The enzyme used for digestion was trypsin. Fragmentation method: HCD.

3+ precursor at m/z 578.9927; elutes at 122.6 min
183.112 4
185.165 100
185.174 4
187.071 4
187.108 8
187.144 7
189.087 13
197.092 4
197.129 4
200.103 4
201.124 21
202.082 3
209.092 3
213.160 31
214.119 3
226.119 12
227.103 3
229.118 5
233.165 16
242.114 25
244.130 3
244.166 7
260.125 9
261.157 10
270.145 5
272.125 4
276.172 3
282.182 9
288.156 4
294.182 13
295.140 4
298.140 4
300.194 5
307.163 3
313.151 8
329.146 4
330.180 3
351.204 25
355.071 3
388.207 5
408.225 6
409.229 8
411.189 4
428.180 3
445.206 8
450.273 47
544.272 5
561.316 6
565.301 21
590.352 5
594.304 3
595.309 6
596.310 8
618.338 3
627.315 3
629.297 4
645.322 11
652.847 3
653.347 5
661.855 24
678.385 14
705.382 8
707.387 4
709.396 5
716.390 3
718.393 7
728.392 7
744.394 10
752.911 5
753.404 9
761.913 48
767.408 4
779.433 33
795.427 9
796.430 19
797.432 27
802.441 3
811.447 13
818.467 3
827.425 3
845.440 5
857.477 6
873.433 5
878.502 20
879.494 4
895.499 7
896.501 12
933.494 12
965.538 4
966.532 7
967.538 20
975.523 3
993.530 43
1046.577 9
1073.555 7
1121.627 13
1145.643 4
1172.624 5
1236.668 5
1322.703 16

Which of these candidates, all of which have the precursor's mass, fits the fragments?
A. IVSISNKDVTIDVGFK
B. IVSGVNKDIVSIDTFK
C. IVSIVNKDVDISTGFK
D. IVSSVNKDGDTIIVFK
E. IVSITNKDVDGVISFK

Candidate A, IVSISNKDVTIDVGFK. The counts of b and y ions that match are 19 for A, 6 for B, 11 for C, 7 for D and 8 for E.

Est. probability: 0.99
Assigned peaks:
- 183.11: int. SI-H2O
- 185.17: a2
- 187.11: int. VS
- 201.12: int. SI
- 202.08: int. SN
- 213.16: b2
- 229.12: int. ID
- 244.13: int. KD
- 270.15: int. SIS-H2O
- 272.13: int. DVG
- 276.17: y2-H2O
- 282.18: b3-H2O
- 288.16: int. SIS
- 294.18: y2
- 300.19: b3
- 330.18: int. SNK
- 351.20: y3
- 445.21: int. SNKD
- 450.27: y4
- 561.32: y10²⁺
- 565.30: y5
- 618.34: y11²⁺
- 652.85: y12-H2O²⁺
- 653.35: y12-NH3²⁺
- 661.86: y12²⁺
- 678.39: y6
- 709.40: y13-H2O²⁺
- 718.39: y13²⁺
- 752.91: y14-H2O²⁺
- 753.40: y14-NH3²⁺
- 761.91: y14²⁺
- 779.43: y7
- 802.44: y15-H2O²⁺
- 811.45: y15²⁺
- 857.48: b8
- 878.50: y8
- 975.52: y9-H2O
- 993.53: y9
- 1121.63: y10
- 1322.70: y12